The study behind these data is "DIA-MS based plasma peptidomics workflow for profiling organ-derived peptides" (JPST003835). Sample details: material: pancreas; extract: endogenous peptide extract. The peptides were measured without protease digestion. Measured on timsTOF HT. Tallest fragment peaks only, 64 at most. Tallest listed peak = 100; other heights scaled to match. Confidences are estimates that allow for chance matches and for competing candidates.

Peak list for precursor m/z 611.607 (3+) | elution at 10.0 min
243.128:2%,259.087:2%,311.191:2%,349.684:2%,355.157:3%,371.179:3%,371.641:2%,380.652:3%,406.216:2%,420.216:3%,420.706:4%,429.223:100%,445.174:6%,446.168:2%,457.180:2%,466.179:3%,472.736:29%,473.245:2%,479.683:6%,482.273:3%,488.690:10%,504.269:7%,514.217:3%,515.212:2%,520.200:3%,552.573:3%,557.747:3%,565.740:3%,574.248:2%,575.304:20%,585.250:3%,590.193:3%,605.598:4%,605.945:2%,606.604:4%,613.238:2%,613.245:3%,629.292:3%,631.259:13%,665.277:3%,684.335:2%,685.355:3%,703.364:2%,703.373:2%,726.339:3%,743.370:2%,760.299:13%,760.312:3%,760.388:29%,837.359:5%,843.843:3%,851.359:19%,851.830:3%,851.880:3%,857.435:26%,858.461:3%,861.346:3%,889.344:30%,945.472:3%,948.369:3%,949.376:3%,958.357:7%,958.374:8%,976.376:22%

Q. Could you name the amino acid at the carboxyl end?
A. Residue: leucine or isoleucine (L/I).

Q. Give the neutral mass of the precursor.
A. 1831.799 Da, where the mass equals 3 times (m/z − 1.00728).

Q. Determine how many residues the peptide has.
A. A total of 16 residues.

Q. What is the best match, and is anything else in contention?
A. {"KEEDEEESPGQAKDEL": "99%"}

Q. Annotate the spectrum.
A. 429.223 y8++; 889.344 b7; 760.388 y7; 472.736 y9++; 857.435 y8; 976.376 b8; 575.304 y5; 851.359 b15++; 760.299 b6; 631.259 b5; 488.690 b8++; 504.269 y4; 958.357 b8-H2O; 445.174 b7++; 479.683 b8-H2O++; 420.706 y8-NH3++; 605.598 prec-H2O+++; 482.273 int PGQAK; 380.652 b6++; 861.346 a7; 665.277 b12++; 613.245 b5-H2O; 685.355 y6-H2O; 420.216 y8-H2O++; 703.364 y6

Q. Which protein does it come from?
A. Calreticulin (Calr, P14211), residues 401 to 416.

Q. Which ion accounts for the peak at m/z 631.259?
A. At m/z 631.259 the ion is b5, which denotes the first 5 residues (KEEDE), charge 1+.

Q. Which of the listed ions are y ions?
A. y4, y5, y6, y7, y8 and y9.

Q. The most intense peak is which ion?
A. Peak at m/z 429.223, assigned y8++: the last 8 residues (PGQAKDEL), charge 2+.